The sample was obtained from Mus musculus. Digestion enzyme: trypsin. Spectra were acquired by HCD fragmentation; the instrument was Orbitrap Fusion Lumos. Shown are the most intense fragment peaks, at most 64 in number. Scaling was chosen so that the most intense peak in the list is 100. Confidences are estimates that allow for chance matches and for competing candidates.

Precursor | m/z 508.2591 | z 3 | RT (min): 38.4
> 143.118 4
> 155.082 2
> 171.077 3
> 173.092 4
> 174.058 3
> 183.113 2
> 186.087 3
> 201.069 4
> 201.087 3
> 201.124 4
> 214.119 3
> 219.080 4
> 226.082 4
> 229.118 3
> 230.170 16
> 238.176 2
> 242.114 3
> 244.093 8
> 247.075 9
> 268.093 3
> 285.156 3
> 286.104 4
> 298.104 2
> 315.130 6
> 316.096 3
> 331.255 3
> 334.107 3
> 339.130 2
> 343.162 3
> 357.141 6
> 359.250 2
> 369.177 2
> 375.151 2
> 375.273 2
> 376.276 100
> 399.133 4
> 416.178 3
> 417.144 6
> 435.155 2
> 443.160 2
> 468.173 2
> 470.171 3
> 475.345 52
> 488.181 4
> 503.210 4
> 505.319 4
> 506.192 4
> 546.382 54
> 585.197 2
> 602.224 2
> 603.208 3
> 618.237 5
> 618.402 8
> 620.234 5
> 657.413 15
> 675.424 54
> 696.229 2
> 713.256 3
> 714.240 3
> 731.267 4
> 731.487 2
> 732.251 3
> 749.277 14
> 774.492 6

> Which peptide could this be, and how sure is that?
1) MDSTANEVEAVK[TMT6plex]	almost certain

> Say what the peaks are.
mz,ion
155.082,TA-H2O internal
173.092,TA internal
186.087,AN internal
201.087,EA internal
201.124,EV-CO internal
219.080,a2
226.082,NE-H2O internal
229.118,EV internal
230.170,tag ion
238.176,y2 2+
244.093,NE internal
247.075,b2
315.130,ANE internal
316.096,b3-H2O
334.107,b3
343.162,NEV internal
359.250,y1-NH3
375.151,DSTA internal
376.276,y1
416.178,TANE internal
417.144,b4-H2O
435.155,b4
475.345,y2
488.181,b5-H2O
506.192,b5
546.382,y3
602.224,b6-H2O
603.208,b6-NH3
620.234,b6
657.413,y4-H2O
675.424,y4
731.267,b7-H2O
732.251,b7-NH3
749.277,b7
774.492,y5